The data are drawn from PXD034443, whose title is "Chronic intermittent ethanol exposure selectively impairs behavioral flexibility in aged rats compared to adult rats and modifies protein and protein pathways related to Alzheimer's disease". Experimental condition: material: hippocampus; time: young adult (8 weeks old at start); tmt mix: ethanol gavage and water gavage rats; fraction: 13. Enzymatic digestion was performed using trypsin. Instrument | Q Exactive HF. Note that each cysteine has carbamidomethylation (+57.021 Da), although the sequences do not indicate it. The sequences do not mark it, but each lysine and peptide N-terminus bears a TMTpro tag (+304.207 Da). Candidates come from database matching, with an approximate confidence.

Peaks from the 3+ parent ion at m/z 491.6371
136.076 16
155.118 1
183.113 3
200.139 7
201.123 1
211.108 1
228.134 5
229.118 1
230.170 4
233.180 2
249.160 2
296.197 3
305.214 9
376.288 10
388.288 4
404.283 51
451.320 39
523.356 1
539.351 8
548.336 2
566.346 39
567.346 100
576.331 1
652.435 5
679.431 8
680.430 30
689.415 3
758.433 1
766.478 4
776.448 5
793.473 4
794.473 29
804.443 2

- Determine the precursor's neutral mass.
  M = (m/z − 1.00728) × 3 = 1471.889 Da.

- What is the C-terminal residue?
  K, that is, lysine.

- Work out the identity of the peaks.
  y_1 451.320
y_2 566.346
y_3 679.431
y_4 793.473
b_1 404.283
b_2 567.346
b_3 680.430
b_4 794.473
y_2-H2O 548.336
a_1 376.288
a_2 539.351
a_3 652.435
a_4 766.478
internal IN-CO 200.139
internal LD-CO 201.123
internal IN 228.134
internal LD 229.118
immonium Y 136.076
tag ion 305.214

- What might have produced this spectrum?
  VYINLDK
Est. probability: 99%